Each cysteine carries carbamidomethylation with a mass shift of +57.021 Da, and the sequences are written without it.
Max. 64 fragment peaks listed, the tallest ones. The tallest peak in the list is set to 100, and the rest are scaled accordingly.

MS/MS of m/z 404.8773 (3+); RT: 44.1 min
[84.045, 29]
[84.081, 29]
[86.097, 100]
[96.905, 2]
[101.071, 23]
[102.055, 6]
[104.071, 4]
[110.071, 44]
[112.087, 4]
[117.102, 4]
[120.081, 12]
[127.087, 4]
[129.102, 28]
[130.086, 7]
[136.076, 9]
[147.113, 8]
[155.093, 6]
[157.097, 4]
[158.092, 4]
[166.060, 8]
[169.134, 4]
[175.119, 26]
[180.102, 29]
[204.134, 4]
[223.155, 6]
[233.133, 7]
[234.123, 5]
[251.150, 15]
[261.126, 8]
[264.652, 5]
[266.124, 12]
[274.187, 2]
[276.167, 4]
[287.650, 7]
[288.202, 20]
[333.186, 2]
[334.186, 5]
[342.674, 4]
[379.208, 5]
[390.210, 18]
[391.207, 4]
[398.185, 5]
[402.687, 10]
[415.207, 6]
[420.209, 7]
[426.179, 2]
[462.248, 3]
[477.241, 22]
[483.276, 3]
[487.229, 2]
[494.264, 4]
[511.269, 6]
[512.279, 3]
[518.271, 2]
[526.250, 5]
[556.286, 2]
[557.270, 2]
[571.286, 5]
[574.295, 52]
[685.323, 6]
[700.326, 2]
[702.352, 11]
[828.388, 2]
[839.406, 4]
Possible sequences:
1) IM[Oxidation]IHQPSGGTR | very strong, 99%
Modifications: oxidation on M2; Elemental formula: C50H85N17O16S; Theoretical neutral mass: 1211.6081 Da; Precursor mass error: +1.6 ppm; Explained intensity: 63%; Bonds covered: 9 of 10; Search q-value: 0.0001; Observed mass: 1211.610 Da
Peaks accounted for:
| m/z | ion |
|---|---|
| 84.045 | immonium Q-NH3 |
| 86.097 | immonium L/I |
| 101.071 | immonium Q |
| 110.071 | immonium H |
| 112.087 | immonium R-NH3 |
| 158.092 | y1-NH3+ |
| 175.119 | y1+ |
| 223.155 | int(IH-CO) |
| 233.133 | a2+ |
| 251.150 | int(IH) |
| 261.126 | b2+ |
| 266.124 | int(HQ) |
| 276.167 | y2+ |
| 287.650 | y6++ |
| 333.186 | y3+ |
| 342.674 | y7-H2O++ |
| 379.208 | int(IHQ) |
| 390.210 | y4+ |
| 398.185 | int(M[Oxidation]IH) |
| 420.209 | y8++ |
| 477.241 | y5+ |
| 483.276 | a4+ |
| 511.269 | b4+ |
| 556.286 | y6-H2O+ |
| 557.270 | y6-NH3+ |
| 574.295 | y6+ |
| 685.323 | y7-NH3+ |
| 702.352 | y7+ |
| 839.406 | y8+ |

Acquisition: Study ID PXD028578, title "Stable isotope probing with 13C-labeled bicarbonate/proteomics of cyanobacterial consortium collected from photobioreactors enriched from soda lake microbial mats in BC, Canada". The protease used was trypsin. Tandem mass spectra were obtained on Q Exactive by means of HCD fragmentation.